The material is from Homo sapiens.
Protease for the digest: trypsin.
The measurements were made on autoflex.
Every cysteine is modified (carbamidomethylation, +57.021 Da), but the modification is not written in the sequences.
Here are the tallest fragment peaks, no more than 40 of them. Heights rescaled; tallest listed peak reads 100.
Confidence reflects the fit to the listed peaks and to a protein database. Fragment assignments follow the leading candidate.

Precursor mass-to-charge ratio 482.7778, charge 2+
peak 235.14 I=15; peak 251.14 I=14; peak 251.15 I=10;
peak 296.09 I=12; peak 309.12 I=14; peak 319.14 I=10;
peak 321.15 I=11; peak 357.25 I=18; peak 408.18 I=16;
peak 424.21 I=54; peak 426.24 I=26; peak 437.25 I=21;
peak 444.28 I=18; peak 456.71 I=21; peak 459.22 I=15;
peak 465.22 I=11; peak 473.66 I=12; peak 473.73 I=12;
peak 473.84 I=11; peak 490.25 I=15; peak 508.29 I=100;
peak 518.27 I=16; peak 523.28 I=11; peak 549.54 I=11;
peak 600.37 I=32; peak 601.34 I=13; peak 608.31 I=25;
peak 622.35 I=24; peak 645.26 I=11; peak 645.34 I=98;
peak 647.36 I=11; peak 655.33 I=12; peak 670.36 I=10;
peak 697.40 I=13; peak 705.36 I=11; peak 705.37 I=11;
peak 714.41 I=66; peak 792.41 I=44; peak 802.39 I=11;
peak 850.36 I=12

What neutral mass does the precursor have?
963.541 Da, obtained as 2 × (m/z − 1.00728).

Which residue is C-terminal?
That is lysine (K).

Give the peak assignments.
357.25 = y3 +PLK, 444.28 = y4 +S, 600.37 = y6 +VG, 714.41 = y7 +N, 426.24 = y8²⁺ +H, 251.15 = b2 +IH, 608.31 = b6, 705.37 = b7 +P, 697.40 = y7-NH3

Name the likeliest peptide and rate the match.
IHNVGSPLK
How sure: confident, 99%
Competing matches: nothing close
Probable co-eluting peptide: GNFHAVYR [z=2] - 437.25 = y3, 508.29 = y4, 645.34 = y5, 792.41 = y6